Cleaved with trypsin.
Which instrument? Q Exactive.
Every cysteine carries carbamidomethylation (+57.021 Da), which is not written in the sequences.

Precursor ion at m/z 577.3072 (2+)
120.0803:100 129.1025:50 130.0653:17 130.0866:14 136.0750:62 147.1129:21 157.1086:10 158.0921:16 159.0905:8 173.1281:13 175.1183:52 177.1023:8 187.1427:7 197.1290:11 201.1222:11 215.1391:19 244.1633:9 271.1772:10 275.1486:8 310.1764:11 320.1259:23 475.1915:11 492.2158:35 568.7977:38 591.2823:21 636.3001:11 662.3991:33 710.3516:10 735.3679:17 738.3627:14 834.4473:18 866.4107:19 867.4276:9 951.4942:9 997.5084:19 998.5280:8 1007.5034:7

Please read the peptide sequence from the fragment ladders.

The 2+ precursor ion, m/z 577.3072, has neutral mass 1152.600 Da.

y ions read from the C-terminal end; the starting point is water plus a proton (19.018):
y1 175.1183: +156.1005 = R
y 662.3991: +487.2808 = residues left unassigned
y 834.4473: +172.0482 = tentatively D + G, order unknown
y 997.5084: +163.0611 = Y
Beyond the last y ion, up to the whole peptide (MH+): 156.10 = R

The b-ion series, read from the N-terminus, with a start of 1.007 (one proton):
b 492.2158: +491.2085 = residues left unassigned
b 591.2823: +99.0665 = V
b 738.3627: +147.0804 = F
b 866.4107: +128.0480 = Q
The gap from the last b ion to the whole peptide (MH+, less water) is 269.19, which corresponds to tentatively L/I + R, order unknown

From b 866.4107, y 175.1183 and the neutral mass: 113.09 = L/I

Putting the steps together: RY(172.0482 Da)VFQLR. This is not a full sequence. L stands for leucine or isoleucine, which have the same mass.

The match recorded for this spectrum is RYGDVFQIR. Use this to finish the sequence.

- GD: calculated 172.048, observed 172.0482
Peptide mass: 1152.604 Da (calculated).

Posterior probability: 99%
Fragment annotation:
mz,ion
120.0803,immonium F
136.0750,immonium Y
157.1086,y1-H2O
158.0921,y1-NH3
175.1183,y1
271.1772,y2-NH3
475.1915,b4-NH3
492.2158,b4
568.7977,precursor-NH3++
591.2823,b5
662.3991,y5
738.3627,b6
834.4473,y7
866.4107,b7
997.5084,y8